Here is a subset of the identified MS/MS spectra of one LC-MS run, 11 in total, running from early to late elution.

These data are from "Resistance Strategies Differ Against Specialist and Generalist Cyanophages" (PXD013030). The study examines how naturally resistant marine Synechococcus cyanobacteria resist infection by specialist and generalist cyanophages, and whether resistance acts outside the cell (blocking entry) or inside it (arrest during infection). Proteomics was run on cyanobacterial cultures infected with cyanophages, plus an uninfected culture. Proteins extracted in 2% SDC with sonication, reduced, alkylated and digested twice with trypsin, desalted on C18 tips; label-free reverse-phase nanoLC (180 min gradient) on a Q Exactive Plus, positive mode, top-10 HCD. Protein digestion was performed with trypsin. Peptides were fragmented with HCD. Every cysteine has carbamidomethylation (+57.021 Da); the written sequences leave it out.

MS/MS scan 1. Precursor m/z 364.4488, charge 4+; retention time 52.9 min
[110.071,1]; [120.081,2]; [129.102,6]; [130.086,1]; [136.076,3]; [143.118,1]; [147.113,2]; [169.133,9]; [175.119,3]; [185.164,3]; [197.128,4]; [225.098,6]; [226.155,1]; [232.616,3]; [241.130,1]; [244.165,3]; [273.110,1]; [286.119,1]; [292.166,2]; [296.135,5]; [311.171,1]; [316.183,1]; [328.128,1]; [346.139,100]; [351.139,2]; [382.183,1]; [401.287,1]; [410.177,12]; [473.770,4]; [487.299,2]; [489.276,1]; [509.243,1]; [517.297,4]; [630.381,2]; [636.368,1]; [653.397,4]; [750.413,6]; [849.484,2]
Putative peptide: SHANVPVNTYKPK
Estimated confidence: almost certain
Labelled peaks: [(410.177, "b4"), (225.098, "b2"), (750.413, "y6"), (129.102, "y1-H2O"), (296.135, "b3"), (473.770, "y8²⁺"), (244.165, "y2"), (136.076, "Imm-Y"), (849.484, "y7"), (147.113, "y1"), (382.183, "a4"), (509.243, "b5"), (316.183, "y8³⁺"), (311.171, "int NVP"), (636.368, "y5"), (130.086, "y1-NH3"), (110.071, "Imm-H"), (226.155, "y2-H2O")]

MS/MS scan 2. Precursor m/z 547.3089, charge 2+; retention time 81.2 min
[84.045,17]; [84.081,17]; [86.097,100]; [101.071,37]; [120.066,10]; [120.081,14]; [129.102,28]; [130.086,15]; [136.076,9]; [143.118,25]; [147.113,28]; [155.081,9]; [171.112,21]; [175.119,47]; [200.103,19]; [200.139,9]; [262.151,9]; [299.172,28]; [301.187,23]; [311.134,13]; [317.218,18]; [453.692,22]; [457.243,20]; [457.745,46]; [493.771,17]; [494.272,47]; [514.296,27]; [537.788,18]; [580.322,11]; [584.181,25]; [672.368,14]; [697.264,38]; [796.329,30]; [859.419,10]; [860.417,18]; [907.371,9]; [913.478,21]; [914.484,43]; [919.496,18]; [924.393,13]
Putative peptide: [-17.0265]-QQALRPIER
Estimated confidence: highly likely
Labelled peaks: [(86.097, "Imm-L/I"), (175.119, "y1"), (101.071, "Imm-Q"), (514.296, "y4"), (919.496, "b8"), (84.045, "a1"), (311.134, "b3"), (580.322, "b5")]

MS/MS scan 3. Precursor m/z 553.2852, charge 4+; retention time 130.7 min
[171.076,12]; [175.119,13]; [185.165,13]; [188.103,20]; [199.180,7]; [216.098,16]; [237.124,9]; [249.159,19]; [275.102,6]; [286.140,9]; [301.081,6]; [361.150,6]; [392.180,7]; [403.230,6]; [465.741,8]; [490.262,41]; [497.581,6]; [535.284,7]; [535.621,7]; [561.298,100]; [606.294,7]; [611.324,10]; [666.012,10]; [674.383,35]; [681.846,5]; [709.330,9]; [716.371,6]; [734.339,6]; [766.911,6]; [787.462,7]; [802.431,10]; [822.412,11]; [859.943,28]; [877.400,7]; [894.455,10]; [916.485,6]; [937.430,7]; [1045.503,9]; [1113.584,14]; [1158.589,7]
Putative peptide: NTYIDAGPHKPNDLIASVER
Estimated confidence: almost certain
Labelled peaks: [(561.298, "y5"), (490.262, "y4"), (674.383, "y6"), (859.943, "y16²⁺"), (188.103, "a2"), (216.098, "b2"), (1113.584, "y10"), (175.119, "y1"), (802.431, "y15²⁺"), (611.324, "y17³⁺"), (237.124, "y4-NH3²⁺"), (535.621, "y15³⁺ 13C"), (392.180, "int YID"), (787.462, "y7"), (535.284, "y15³⁺"), (403.230, "y3"), (361.150, "b3-H2O"), (916.485, "y17²⁺"), (766.911, "y14²⁺")]

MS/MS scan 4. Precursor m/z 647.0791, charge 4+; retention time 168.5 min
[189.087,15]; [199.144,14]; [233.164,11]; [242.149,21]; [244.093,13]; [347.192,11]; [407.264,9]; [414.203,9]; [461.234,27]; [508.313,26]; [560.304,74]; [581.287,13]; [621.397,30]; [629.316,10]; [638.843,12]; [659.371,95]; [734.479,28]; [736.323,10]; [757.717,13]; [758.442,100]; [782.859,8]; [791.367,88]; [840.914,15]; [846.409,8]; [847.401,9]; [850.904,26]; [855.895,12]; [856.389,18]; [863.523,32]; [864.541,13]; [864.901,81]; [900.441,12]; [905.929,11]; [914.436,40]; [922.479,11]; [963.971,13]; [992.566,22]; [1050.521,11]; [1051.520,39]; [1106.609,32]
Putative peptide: GKNNPSFTPHLDTGDFVVVVNAEK
Estimated confidence: highly likely
Labelled peaks: [(758.442, "y7"), (659.371, "y6"), (791.367, "b15²⁺"), (864.901, "b16²⁺"), (560.304, "y5"), (914.436, "b17²⁺"), (461.234, "y4"), (856.389, "b16-NH3²⁺"), (199.144, "int VV"), (963.971, "b18²⁺"), (855.895, "b16-H2O²⁺"), (905.929, "b17-NH3²⁺"), (347.192, "y3"), (782.859, "b15-NH3²⁺"), (846.409, "b8")]

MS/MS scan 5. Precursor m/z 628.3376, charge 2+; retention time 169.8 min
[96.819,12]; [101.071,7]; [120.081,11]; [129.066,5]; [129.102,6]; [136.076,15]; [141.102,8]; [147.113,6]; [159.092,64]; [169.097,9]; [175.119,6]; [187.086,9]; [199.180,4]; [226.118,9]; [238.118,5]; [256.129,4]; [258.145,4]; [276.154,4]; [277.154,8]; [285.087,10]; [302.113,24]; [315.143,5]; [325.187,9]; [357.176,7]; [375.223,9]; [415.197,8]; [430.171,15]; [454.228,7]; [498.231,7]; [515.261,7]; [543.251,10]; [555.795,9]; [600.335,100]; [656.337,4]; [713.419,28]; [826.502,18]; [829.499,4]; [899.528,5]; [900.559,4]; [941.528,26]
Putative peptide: GAWDLIPQVEK
Estimated confidence: almost certain
Labelled peaks: [(600.335, "y5"), (159.092, "Imm-W"), (713.419, "y6"), (941.528, "y8"), (302.113, "int WD"), (826.502, "y7"), (430.171, "b4"), (543.251, "b5"), (325.187, "int PQV"), (555.795, "y9-NH3²⁺"), (226.118, "int PQ"), (375.223, "y3"), (415.197, "int WDL"), (454.228, "int PQVE"), (515.261, "a5"), (101.071, "a2"), (357.176, "int QVE"), (129.102, "y1-H2O"), (147.113, "y1"), (315.143, "b3"), (129.066, "b2"), (258.145, "y2-H2O"), (276.154, "y2"), (656.337, "b6")]

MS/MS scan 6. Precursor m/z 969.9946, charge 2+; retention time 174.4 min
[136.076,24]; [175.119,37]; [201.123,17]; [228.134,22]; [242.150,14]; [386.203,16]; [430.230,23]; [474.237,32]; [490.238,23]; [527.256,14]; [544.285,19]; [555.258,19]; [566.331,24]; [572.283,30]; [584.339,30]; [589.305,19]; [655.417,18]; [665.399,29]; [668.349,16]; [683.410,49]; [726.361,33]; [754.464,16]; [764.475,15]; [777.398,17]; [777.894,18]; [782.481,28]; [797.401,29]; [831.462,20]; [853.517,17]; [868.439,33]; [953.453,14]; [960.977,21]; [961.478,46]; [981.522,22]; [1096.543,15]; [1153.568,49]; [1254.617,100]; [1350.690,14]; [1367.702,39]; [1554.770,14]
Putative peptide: LSANWITGDIAAHVNSNR
Estimated confidence: almost certain
Labelled peaks: [(1254.617, "y12"), (1153.568, "y11"), (961.478, "precursor-NH3²⁺"), (1367.702, "y13"), (175.119, "y1"), (726.361, "y6"), (868.439, "y8"), (572.283, "b5"), (797.401, "y7"), (490.238, "y4"), (981.522, "y9"), (555.258, "b5-NH3"), (544.285, "a5"), (589.305, "y5"), (777.894, "y14²⁺ 13C"), (201.123, "b2"), (777.398, "y14²⁺"), (386.203, "b4"), (1096.543, "y10"), (1350.690, "b13")]

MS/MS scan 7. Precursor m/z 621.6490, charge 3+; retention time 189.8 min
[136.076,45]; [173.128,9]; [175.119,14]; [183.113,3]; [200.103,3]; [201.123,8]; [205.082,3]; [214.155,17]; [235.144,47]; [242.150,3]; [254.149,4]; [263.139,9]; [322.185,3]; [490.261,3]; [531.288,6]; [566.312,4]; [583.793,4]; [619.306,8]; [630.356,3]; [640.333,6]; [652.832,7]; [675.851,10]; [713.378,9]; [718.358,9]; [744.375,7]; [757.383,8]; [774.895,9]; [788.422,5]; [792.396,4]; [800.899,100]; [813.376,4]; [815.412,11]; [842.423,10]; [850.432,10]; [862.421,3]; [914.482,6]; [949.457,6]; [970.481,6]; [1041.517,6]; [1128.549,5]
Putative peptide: LSPPMQFLSGSVEESVR
Estimated confidence: highly likely
Labelled peaks: [(175.119, "y1"), (173.128, "a2"), (201.123, "b2"), (619.306, "y5"), (949.457, "y9"), (914.482, "b8"), (1128.549, "b11-NH3"), (183.113, "b2-H2O"), (862.421, "y8"), (490.261, "y4")]

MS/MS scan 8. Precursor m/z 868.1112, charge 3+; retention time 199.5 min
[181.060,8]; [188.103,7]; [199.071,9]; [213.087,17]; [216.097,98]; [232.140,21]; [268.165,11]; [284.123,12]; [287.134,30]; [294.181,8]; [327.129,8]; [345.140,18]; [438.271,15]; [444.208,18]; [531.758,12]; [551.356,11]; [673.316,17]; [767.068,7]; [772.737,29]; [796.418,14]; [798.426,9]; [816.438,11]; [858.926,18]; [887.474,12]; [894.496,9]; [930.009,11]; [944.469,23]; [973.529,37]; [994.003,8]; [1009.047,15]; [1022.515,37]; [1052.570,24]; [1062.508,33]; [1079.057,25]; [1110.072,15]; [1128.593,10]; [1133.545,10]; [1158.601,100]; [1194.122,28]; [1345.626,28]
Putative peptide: SQAPDSASAQFYIALRPLPELDGR
Estimated confidence: highly likely
Labelled peaks: [(1158.601, "y21²⁺"), (216.097, "b2"), (973.529, "y17²⁺"), (287.134, "b3"), (772.737, "y21³⁺"), (1194.122, "y22²⁺"), (1052.570, "y9"), (232.140, "y2"), (213.087, "int PD"), (1110.072, "y20²⁺"), (1009.047, "y18²⁺"), (796.418, "y22³⁺"), (284.123, "int APD"), (930.009, "y16²⁺"), (1128.593, "b21²⁺"), (199.071, "b2-NH3"), (894.496, "y15²⁺"), (188.103, "a2")]

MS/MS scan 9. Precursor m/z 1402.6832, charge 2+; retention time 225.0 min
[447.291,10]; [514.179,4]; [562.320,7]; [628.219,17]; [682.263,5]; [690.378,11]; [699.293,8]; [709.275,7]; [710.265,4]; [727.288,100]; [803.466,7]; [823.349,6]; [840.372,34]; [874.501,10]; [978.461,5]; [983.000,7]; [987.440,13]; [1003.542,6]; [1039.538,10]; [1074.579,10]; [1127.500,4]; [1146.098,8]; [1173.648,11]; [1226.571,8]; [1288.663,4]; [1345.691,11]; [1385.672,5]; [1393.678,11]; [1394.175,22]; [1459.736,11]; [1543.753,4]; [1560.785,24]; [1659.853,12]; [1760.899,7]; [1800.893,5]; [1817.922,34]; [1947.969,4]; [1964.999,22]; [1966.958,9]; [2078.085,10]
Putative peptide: [-17.0265]-QTGEDNVLFGTVTNGDVAEAIQDATKK
Estimated confidence: almost certain
Labelled peaks: [(727.288, "b7"), (840.372, "b8"), (1817.922, "y18"), (1560.785, "y15"), (1394.175, "precursor-NH3²⁺"), (1964.999, "y19"), (628.219, "b6"), (987.440, "b9"), (1659.853, "y16"), (1345.691, "y13"), (1393.678, "precursor-H2O²⁺"), (1173.648, "y11"), (690.378, "y6"), (1459.736, "y14"), (1074.579, "y10"), (447.291, "y4"), (2078.085, "y20"), (874.501, "y8"), (1039.538, "y20²⁺"), (1146.098, "y22²⁺"), (699.293, "a7"), (1226.571, "b12-H2O"), (1760.899, "y17"), (803.466, "y7"), (983.000, "y19²⁺"), (709.275, "b7-H2O"), (562.320, "y5"), (823.349, "b8-NH3"), (1003.542, "y9"), (1800.893, "y18-NH3"), (514.179, "b5"), (1127.500, "b11-H2O"), (1543.753, "y15-NH3"), (710.265, "b7-NH3"), (1947.969, "y19-NH3"), (1288.663, "y12")]

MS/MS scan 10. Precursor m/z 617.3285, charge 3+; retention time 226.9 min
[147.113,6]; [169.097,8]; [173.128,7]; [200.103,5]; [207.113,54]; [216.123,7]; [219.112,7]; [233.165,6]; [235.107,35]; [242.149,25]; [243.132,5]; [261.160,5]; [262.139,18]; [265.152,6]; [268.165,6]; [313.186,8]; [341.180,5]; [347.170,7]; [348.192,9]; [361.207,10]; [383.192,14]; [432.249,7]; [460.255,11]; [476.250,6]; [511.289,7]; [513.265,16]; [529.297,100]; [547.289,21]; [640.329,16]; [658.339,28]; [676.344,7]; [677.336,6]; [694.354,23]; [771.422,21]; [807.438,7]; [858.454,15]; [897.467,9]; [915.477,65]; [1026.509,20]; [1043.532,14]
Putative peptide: SFLQAFIQGSLEPAVDK
Estimated confidence: almost certain
Labelled peaks: [(529.297, "y5"), (915.477, "y9"), (207.113, "a2"), (235.107, "b2"), (658.339, "y6"), (242.149, "int LQ"), (694.354, "b6"), (771.422, "y7"), (547.289, "b5"), (1026.509, "y10-NH3"), (262.139, "y2"), (640.329, "y6-H2O"), (513.265, "y10-H2O²⁺"), (858.454, "y8"), (383.192, "int PAVD"), (1043.532, "y10"), (460.255, "int FLQA"), (361.207, "y3"), (348.192, "b3"), (897.467, "y9-H2O"), (169.097, "int PA"), (313.186, "int LQA"), (676.344, "b6-H2O"), (219.112, "int AF"), (511.289, "y5-H2O"), (347.170, "int QAF"), (432.249, "y4"), (807.438, "b7"), (265.152, "y5²⁺"), (268.165, "int PAV"), (147.113, "y1"), (233.165, "int FL-CO"), (476.250, "b4"), (243.132, "int LE"), (261.160, "int FL"), (200.103, "int QA")]

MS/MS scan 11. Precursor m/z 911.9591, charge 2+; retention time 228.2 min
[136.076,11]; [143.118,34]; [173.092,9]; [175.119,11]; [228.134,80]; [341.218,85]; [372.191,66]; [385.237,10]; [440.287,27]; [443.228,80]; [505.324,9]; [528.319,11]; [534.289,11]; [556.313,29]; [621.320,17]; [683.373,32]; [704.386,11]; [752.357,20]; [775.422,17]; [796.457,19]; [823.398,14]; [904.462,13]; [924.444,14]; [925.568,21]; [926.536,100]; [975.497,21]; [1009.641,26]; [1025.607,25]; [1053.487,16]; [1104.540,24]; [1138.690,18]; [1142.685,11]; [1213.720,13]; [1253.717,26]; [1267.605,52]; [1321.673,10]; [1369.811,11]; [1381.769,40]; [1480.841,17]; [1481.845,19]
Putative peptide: [-17.0265]-QLFAIYEAEASDLIEK
Estimated confidence: almost certain
Labelled peaks: [(443.228, "b4"), (372.191, "b3"), (1267.605, "y11"), (556.313, "b5"), (1104.540, "y10"), (975.497, "y9"), (775.422, "y7"), (904.462, "y8"), (704.386, "y6"), (528.319, "a5"), (136.076, "Imm-Y")]
Probably mixed in: AGNFGPSVWDEGLTFVETAMSSGGSVK (3+), giving y6 534.289, y7 621.320, y8 752.357, y9 823.398, y10 924.444, y11 1053.487